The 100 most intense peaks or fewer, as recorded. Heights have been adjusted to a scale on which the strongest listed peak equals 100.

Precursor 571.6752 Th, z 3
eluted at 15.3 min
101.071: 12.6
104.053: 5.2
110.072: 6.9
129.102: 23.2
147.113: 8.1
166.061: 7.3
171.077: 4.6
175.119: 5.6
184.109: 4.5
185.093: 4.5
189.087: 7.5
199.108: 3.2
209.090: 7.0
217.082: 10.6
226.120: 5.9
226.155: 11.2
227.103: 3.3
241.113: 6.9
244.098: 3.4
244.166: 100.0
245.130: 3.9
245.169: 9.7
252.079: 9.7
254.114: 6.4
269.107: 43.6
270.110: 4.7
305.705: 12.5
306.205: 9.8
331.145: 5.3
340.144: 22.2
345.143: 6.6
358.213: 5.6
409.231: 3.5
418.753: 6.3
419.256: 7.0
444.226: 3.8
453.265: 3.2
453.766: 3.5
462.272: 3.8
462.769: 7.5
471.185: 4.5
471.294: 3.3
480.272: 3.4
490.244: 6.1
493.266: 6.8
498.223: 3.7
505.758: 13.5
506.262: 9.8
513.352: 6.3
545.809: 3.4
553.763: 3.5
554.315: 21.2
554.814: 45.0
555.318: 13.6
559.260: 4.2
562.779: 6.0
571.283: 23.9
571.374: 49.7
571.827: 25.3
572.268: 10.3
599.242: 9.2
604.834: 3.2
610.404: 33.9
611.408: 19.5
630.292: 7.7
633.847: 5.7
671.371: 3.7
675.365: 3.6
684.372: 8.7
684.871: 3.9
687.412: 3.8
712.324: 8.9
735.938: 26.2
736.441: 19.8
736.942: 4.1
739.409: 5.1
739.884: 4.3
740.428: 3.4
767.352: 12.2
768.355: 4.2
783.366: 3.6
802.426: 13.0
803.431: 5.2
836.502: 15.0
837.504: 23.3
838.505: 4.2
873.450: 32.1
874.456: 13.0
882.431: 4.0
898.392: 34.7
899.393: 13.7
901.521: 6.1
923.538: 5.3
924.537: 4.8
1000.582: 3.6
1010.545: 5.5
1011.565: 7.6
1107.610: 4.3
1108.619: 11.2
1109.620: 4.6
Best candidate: NKPFLLVVGHKAPHR - 0.90
Molecular formula: C80H129N25O17; Intensity explained: 8%; Bonds covered: 7 of 14
Explained peaks: 735.938 -> y(13)++, 736.441 -> y(13)++ isotope, 110.072 -> H immonium, 901.521 -> y(8), 226.120 -> b(2)-NH3, 175.119 -> y(1), 736.942 -> y(13)++ 2nd isotope, 687.412 -> y(12)++, 1000.582 -> y(9), 409.231 -> y(3), 480.272 -> y(4)
Another precursor seems to contribute: MHAMQLADPK (2+), giving 147.113 -> y(1), 244.166 -> y(2), 269.107 -> b(2), 340.144 -> b(3), 471.185 -> b(4), 599.242 -> b(5), 671.371 -> y(6), 712.324 -> b(6), 783.366 -> b(7), 873.450 -> y(8), 898.392 -> b(8)

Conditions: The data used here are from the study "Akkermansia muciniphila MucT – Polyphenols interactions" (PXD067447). Sample: Akkermansia muciniphila ATCC BAA-835. Conditions of this sample: strain: MucT (ATCC BAA-835); material: cells; medium: basal medium; treatment: vehicle control; time: 12 h. Enzyme used for proteolysis: trypsin. For these measurements the instrument was Orbitrap Exploris 480 and fragmentation was done by HCD.